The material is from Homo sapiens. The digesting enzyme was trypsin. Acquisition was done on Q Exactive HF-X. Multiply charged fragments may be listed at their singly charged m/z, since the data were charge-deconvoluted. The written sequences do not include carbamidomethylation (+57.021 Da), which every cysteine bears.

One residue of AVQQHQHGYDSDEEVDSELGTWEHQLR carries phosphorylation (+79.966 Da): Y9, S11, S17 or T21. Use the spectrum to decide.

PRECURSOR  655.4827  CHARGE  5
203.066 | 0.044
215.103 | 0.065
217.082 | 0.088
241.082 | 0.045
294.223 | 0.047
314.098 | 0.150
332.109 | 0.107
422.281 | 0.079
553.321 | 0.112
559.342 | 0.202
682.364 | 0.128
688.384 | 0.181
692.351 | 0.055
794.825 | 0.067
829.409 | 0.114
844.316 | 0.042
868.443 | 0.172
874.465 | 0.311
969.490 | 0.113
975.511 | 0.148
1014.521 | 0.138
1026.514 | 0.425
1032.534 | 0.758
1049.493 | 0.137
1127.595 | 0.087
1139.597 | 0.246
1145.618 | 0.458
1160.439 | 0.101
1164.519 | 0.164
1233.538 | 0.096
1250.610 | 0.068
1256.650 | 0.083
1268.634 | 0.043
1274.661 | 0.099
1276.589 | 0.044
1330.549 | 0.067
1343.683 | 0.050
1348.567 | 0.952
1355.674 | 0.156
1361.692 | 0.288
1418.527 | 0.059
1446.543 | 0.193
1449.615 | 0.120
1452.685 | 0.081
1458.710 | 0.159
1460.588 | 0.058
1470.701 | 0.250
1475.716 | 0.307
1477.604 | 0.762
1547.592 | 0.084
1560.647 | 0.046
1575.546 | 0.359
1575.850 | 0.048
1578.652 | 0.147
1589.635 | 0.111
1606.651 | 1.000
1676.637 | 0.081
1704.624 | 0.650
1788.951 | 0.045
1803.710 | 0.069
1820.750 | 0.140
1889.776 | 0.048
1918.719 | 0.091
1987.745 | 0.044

What is seen for b9 at 1049.493 and b10 at 1164.519 fits S11 and does not fit Y9. For b12 at 1446.543, y12 at 1470.701 and b14 at 1704.624, S11 gives a match and placement on S17 gives none. A fit to y8 at 1026.514, y12 at 1470.701 and b14 at 1704.624 is obtained with S11 and not with T21. With the modification at S11, the peptide reads AVQQHQHGYDS[Phospho]DEEVDSELGTWEHQLR.

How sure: confident, 99%
Peak annotations: 203.066: int DS, 215.103: int VD, 217.082: int SE, 314.098: int DSE-H2O, 332.109: int DSE, 553.321: y4, 682.364: y5, 692.351: b6, 829.409: b7, 868.443: y6, 969.490: y7, 1026.514: y8, 1049.493: b9, 1139.597: y9, 1164.519: b10, 1233.538: b11-H3PO4, 1268.634: y10, 1348.567: b12-H3PO4, 1355.674: y11, 1446.543: b12, 1452.685: y12-H2O, 1470.701: y12, 1477.604: b13-H3PO4, 1606.651: b14-H3PO4, 1676.637: a14, 1704.624: b14, 1803.710: b15, 1820.750: b16-H3PO4, 1918.719: b16, 1987.745: b17-H2O